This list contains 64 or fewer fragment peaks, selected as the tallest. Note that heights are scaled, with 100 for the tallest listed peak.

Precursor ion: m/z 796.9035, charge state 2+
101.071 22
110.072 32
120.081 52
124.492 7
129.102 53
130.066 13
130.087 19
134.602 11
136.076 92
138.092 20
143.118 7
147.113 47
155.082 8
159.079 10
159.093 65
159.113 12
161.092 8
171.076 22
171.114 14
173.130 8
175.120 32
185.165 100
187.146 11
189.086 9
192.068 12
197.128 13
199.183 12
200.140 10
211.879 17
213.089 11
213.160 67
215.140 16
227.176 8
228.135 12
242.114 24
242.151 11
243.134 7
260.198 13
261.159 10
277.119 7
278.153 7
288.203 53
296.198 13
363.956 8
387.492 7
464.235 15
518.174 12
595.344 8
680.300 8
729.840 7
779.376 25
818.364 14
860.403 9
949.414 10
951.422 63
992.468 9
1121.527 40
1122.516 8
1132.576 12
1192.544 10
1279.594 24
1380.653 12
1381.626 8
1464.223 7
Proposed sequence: VLTSAGLGDVSEWMK (confidence 99%)
Modified residues: none | Elemental formula: C70H113N17O23S | Theoretical neutral mass: 1591.7916 Da | Matched intensity: 44% | From protein: Uncharacterized HTH-type transcriptional regulator YfiV (yfiV, O31564) | Protein positions: 30-44 | Organism: Bacillus subtilis | Observed mass: 1591.792 Da | Stretches of unproven order: V1-L2, S4-A5, G6-L7, G8-D9, S11-E12
Assignments:
101.071 22 unknown
110.072 32 unknown
120.081 52 unknown
124.492 7 unknown
129.102 53 y1-H2O
130.066 13 unknown
130.087 19 y1-NH3
134.602 11 unknown
136.076 92 unknown
138.092 20 unknown
143.118 7 unknown
147.113 47 y1
155.082 8 unknown
159.079 10 unknown
159.093 65 imm W
159.113 12 unknown
161.092 8 unknown
171.076 22 unknown
171.114 14 unknown
173.130 8 unknown
175.120 32 unknown
185.165 100 a2
187.146 11 unknown
189.086 9 unknown
192.068 12 unknown
197.128 13 unknown
199.183 12 unknown
200.140 10 unknown
211.879 17 unknown
213.089 11 unknown
213.160 67 b2
215.140 16 unknown
227.176 8 unknown
228.135 12 internal GLG
242.114 24 unknown
242.151 11 internal AGL
243.134 7 unknown
260.198 13 unknown
261.159 10 unknown
277.119 7 unknown
278.153 7 y2
288.203 53 unknown
296.198 13 b3-H2O
363.956 8 unknown
387.492 7 unknown
464.235 15 y3
518.174 12 unknown
595.344 8 unknown
680.300 8 y5
729.840 7 unknown
779.376 25 y6
818.364 14 unknown
860.403 9 unknown
949.414 10 unknown
951.422 63 y8
992.468 9 unknown
1121.527 40 y10
1122.516 8 unknown
1132.576 12 unknown
1192.544 10 unknown
1279.594 24 y12
1380.653 12 y13
1381.626 8 unknown
1464.223 7 unknown

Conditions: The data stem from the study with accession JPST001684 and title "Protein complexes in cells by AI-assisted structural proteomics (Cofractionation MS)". The origin of the sample is Bacillus subtilis subsp. subtilis str. 168. Sample conditions: strain: 168. Protease for the digest: trypsin. Spectrometer: Q Exactive.